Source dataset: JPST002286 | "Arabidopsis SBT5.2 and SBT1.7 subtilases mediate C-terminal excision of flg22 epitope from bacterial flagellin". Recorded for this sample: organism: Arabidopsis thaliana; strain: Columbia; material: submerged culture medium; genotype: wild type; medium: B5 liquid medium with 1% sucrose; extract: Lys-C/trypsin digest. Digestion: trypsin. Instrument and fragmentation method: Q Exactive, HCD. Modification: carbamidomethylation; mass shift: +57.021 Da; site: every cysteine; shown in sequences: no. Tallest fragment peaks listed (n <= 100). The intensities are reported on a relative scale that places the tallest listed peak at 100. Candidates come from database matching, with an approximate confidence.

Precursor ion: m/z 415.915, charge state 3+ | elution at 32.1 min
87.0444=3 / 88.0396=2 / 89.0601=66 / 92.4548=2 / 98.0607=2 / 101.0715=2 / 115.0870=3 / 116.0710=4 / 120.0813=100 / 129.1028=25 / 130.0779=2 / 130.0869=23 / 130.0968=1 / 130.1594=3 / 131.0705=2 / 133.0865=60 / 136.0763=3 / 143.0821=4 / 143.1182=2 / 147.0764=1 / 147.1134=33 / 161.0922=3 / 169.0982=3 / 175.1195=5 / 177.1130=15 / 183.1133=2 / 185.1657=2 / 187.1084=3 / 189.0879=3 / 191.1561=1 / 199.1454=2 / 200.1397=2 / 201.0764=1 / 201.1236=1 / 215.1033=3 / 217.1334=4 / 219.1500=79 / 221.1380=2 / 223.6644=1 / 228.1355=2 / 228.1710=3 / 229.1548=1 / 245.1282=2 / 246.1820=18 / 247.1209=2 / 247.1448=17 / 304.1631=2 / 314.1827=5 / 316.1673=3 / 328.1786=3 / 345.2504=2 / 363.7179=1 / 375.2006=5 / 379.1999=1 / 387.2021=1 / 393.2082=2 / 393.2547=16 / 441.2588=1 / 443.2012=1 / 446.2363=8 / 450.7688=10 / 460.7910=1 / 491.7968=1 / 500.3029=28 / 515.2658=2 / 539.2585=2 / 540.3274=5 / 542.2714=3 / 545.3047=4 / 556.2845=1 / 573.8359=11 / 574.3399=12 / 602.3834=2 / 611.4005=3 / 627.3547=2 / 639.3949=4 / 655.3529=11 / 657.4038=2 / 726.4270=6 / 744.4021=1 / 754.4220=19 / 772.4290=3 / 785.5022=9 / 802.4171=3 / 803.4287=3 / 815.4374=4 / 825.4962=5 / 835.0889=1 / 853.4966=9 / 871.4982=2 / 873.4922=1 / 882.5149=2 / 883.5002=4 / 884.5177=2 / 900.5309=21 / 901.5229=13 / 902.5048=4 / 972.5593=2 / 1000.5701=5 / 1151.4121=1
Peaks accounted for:
  147.1134 y1
  246.1820 y2
  345.2504 y3
  785.5022 y7
  393.2547 y7^2+
  900.5309 y8
  450.7688 y8^2+
  500.3029 y9^2+
  573.8359 y10^2+
  247.1448 b2
  1000.5701 b9
  129.1028 y1-18
  130.0869 y1-17
  228.1710 y2-18
  229.1548 y2-17
  882.5149 y8-18
  883.5002 y8-17
  219.1500 a2
  187.1084 internal-VD-28
  199.1454 internal-VV
  215.1033 internal-VD
  441.2588 internal-GNRI
  443.2012 internal-DGNR
  88.0396 Imm-D
  120.0813 Imm-F
  574.3399 y10^2+ isotope
Proposed peptide: VFVDGNRIVVK, probability 99%
Modified residues: none
Theoretical neutral mass: 1244.7241 Da
Share of listed intensity explained: 54%
Bonds covered: 7 of 10
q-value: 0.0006
From protein: Protease inhibitor (At2g38870, Q9ZV18)
Observed mass: 1244.723 Da